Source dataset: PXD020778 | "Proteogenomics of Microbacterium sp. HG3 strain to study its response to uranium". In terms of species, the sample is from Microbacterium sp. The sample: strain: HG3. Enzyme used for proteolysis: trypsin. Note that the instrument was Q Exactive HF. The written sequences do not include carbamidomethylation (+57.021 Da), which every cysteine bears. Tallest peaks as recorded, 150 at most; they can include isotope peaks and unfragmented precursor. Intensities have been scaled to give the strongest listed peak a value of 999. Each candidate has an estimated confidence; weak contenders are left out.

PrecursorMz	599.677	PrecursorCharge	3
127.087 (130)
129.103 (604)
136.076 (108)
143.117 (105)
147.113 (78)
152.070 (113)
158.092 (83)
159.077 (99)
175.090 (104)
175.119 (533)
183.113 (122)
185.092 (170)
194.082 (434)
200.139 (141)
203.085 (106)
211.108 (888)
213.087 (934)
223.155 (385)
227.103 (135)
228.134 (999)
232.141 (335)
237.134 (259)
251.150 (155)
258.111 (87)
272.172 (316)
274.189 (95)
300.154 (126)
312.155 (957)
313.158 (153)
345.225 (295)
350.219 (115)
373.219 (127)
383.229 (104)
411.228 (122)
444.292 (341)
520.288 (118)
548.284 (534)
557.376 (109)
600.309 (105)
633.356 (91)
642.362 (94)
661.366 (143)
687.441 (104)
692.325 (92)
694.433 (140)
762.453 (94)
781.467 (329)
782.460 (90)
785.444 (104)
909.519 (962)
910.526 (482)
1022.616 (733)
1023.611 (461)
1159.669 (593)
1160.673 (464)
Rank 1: VQPDVVHIQSHIVIGR (secure)
Modifications: none | Calculated monoisotopic mass: 1796.0057 Da | Bond coverage: 11 of 15 | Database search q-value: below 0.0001 | Residues whose order the peaks leave open: V1-Q2, P3-V6
Marked peaks: 175.119: y1, 232.141: y2, 345.225: y3, 444.292: y4, 557.376: y5, 694.433: y6, 781.467: y7, 909.519: y8, 1022.616: y9, 1159.669: y10, 785.444: y14++, 228.134: b2, 158.092: y1-NH3, 211.108: b2-NH3, 200.139: a2, 185.092: internal-PD-CO, 213.087: internal-PD, 223.155: internal-HI-CO, 237.134: internal-VH, 251.150: internal-HI, 312.155: internal-PDV, 350.219: internal-VHI, 548.284: internal-PDVVH, 661.366: internal-PDVVHI, 313.158: internal-PDV isotope, 910.526: y8 isotope, 1023.611: y9 isotope, 1160.673: y10 isotope